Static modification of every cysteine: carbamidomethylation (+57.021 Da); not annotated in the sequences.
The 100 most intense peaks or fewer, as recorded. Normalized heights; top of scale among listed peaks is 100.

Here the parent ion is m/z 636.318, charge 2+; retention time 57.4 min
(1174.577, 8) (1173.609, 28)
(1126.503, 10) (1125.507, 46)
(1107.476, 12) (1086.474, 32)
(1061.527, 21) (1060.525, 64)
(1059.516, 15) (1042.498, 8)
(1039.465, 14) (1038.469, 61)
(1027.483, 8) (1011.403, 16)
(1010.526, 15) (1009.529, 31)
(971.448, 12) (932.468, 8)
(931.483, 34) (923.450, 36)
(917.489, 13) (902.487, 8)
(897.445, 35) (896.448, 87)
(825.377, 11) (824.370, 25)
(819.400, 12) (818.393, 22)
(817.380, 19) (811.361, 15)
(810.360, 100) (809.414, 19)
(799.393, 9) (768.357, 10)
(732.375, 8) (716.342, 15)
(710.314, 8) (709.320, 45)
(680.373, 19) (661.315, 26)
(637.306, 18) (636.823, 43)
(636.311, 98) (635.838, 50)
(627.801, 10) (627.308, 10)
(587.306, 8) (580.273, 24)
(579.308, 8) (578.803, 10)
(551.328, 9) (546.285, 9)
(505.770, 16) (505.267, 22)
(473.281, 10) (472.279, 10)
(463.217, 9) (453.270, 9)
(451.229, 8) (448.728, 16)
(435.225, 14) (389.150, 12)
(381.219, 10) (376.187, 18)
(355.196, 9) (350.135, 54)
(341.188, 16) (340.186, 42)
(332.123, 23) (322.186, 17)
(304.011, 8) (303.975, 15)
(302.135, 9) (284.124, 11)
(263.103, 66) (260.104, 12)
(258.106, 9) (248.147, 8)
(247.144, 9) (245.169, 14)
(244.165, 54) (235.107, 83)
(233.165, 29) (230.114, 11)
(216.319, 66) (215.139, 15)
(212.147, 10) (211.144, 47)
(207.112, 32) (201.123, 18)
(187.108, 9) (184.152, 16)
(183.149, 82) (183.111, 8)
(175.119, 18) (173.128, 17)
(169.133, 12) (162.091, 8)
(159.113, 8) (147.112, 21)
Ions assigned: y1+ +K = 147.112, y4+ +TFR = 551.328, y5+ +E = 680.373, y6+ +E = 809.414, y7+ +S = 896.448, y7++ = 448.728, y8+ +L = 1009.529, y8++ = 505.267, y9++ +F = 578.803, b2+ +DF = 263.103, b3+ +L = 376.187, b4+ +S = 463.217, b9+ = 1125.507, a2+ = 235.107, a4+ = 435.225, precursor-H2O++ = 627.308, precursor-NH3++ = 627.801, y8++ M+1 = 505.770, y9++ M+1 = 579.308, y7+ M+1 = 897.445, y8+ M+1 = 1010.526, b9+ M+1 = 1126.503
Shortlist:
1) DFLSEETFRK 99%
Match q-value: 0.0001
Observed mass: 1270.621 Da
Residues the ladder does not order: T7-R9
Likely interfering peptide: VSDFYDIEER (2+), giving y1+ = 175.119, b2+ = 187.108, b3+ = 302.135, y4+ = 546.285, y5+ = 661.315, y7+ = 971.448, y8+ = 1086.474

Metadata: In terms of species, the sample is from Bos taurus. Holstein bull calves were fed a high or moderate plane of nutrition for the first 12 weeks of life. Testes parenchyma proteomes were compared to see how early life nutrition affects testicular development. Experimental condition: material: testes parenchyma. Proteolysis: trypsin. Note that the data were acquired on Q Exactive with HCD fragmentation.